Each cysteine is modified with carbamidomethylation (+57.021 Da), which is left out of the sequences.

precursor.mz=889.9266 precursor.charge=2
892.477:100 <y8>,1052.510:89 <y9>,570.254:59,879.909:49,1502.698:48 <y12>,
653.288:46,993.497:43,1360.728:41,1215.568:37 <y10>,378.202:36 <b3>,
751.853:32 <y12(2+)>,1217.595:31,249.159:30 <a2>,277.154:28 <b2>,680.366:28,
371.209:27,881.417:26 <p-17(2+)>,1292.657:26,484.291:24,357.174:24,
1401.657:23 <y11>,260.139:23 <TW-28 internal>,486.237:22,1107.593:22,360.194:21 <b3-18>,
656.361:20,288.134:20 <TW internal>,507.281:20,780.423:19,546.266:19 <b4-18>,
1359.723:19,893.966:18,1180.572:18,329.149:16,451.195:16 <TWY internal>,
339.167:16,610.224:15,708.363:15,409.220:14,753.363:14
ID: YITWYCPEAFTLSK
How sure: 0.90
Elemental formula: C85H119N17O23S
Theoretical neutral mass: 1777.8385 Da
Error: +0.1 ppm
Bonds covered: 5 of 13
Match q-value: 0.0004
Precursor neutral mass: 1777.839 Da
Stretches of unproven order: Y1-I2, P7-K14

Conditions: Biological source: Arabidopsis thaliana. Experimental condition: extract: IgG bead affinity purification, in-gel tryptic digest. Digestion protease: trypsin. Analysis was carried out on maXis.